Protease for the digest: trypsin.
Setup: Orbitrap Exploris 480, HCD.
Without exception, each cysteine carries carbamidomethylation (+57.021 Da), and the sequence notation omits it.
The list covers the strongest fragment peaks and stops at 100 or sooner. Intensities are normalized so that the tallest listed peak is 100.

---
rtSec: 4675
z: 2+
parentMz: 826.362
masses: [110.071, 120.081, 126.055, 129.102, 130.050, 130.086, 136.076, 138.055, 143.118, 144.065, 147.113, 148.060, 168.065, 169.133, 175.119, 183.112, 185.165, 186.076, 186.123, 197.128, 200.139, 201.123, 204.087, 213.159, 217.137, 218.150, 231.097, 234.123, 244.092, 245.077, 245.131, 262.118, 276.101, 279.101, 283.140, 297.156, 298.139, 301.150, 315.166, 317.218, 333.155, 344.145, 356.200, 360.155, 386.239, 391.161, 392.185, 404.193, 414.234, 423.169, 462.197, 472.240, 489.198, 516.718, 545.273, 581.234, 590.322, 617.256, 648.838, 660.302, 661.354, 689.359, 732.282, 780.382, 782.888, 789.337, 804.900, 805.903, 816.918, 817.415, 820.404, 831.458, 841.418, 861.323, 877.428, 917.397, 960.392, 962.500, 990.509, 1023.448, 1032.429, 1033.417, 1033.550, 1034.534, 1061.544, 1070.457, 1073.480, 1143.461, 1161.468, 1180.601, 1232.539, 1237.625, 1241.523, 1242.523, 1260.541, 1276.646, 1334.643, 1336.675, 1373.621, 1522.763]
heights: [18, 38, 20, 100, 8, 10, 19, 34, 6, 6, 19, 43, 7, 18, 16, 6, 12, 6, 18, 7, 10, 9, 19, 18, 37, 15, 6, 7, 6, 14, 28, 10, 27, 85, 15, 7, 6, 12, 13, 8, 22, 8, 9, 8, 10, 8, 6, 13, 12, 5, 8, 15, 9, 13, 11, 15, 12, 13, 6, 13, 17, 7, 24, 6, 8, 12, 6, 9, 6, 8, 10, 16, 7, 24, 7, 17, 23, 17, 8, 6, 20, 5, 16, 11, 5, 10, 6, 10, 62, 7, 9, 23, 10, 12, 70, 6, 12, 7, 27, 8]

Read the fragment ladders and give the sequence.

Precursor m/z 826.362, charge 2+, neutral mass 1650.709 Da.

Reading the y ions from the C-terminus, with water plus a proton (19.018) as the start:
y1 148.060: +129.042 = E
y2 279.101: +131.041 = M
y3 392.185: +113.084 = L/I
The whole peptide (MH+) lies 1259.53 above the last y ion, matching residues not identified by this step

b fragments, read from the N-terminus, starting with one proton (1.007):
b? 301.150: +300.143 = residues not identified by this step
b? 545.273: +244.123 = maybe F + P, or L/I + M; order not shown
b? 660.302: +115.029 = D
b? 789.337: +129.035 = E
b? 917.397: +128.060 = Q
b? 1032.429: +115.032 = D
b? 1161.468: +129.039 = E
b? 1260.541: +99.073 = V
b? 1373.621: +113.080 = L/I
MH+ minus water minus the last b ion: 260.09 = maybe E + M; order not shown

Together the steps give <gap 300.143><gap 244.123>DEQDEVLME, with each open stretch written as its mass. L stands for leucine or isoleucine, which have the same mass.

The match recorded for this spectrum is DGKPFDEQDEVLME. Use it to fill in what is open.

300.143: DGK, 300.143 by calculation
244.123: PF, 244.121 by calculation
Its calculated mass is 1650.708 Da, and the precursor gives 1650.709.

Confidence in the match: high
Labelled peaks:
y1 +E	148.060
y2 +M	279.101
y3 +L	392.185
b3 +DGK	301.150
b5 +PF	545.273
b6 +D	660.302
b7 +E	789.337
b8 +Q	917.397
b9 +D	1032.429
b9++	516.718
b10 +E	1161.468
b10++	581.234
b11 +V	1260.541
b12 +L	1373.621
y1-H2O	130.050
b3-H2O	283.140
b10-H2O	1143.461
b11-H2O	1242.523
a11	1232.539
int. DEV	344.145
int. PFD	360.155
int. PFDE	489.198
int. PFDEQ	617.256
int. PFDEQD	732.282
immonium F	120.081